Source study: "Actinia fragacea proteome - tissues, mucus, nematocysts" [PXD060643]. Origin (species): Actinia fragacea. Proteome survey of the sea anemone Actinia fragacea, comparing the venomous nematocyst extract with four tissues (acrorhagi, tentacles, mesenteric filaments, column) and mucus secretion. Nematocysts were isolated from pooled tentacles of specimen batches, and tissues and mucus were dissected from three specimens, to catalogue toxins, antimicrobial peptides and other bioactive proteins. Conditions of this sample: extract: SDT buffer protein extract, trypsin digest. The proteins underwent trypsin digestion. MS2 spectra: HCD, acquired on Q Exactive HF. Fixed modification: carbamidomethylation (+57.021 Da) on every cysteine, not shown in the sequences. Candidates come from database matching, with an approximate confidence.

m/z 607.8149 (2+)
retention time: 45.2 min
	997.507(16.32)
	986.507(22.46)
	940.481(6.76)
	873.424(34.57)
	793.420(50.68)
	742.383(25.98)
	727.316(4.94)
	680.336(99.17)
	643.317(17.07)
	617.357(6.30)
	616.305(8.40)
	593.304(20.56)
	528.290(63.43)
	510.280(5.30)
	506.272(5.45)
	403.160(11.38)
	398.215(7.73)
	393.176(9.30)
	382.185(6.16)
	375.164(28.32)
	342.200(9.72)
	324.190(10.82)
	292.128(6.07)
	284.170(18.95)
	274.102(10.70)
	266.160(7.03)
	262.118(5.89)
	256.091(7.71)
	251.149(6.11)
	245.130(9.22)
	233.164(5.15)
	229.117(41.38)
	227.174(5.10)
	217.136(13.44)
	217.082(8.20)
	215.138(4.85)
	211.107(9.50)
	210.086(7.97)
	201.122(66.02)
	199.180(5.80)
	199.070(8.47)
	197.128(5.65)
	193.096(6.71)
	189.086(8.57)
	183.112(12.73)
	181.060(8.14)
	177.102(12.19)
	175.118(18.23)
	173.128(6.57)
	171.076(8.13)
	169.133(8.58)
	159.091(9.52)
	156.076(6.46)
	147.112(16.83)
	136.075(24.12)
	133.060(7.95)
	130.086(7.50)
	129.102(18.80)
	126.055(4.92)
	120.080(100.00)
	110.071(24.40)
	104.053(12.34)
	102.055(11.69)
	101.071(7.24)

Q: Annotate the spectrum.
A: y(1) +K (147.112) | y(2) +H (284.170) | y(4) +PF (528.290) | y(5) +D (643.317) | y(6) +V (742.383) | y(7) +M (873.424) | y(8) +I (986.507) | b(2) +EV (229.117) | b(3) +I (342.200) | y(1)-H2O (129.102) | y(1)-NH3 (130.086) | y(2)-H2O (266.160) | y(4)-H2O (510.280) | b(2)-H2O (211.107) | b(3)-H2O (324.190) | a(1) (102.055) | a(2) (201.122) | IM-CO internal (217.136) | IM internal (245.130) | PFH internal (382.185) | M immonium (104.053) | H immonium (110.071) | F immonium (120.080)

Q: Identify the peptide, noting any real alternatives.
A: EVIMVDPFHK
Estimated probability: 99%

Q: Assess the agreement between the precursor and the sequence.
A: theoretical_mz=607.8155; error=-1.1 ppm.

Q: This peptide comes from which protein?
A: Ribosomal protein L15 (LOC116306391, A0A6P8J417, Actinia tenebrosa), residues 163 to 172.

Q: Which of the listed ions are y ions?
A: y1, y2, y4, y5, y6, y7 and y8.

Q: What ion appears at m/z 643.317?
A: m/z 643.317 = y(5); the last 5 residues (DPFHK), charge 1+.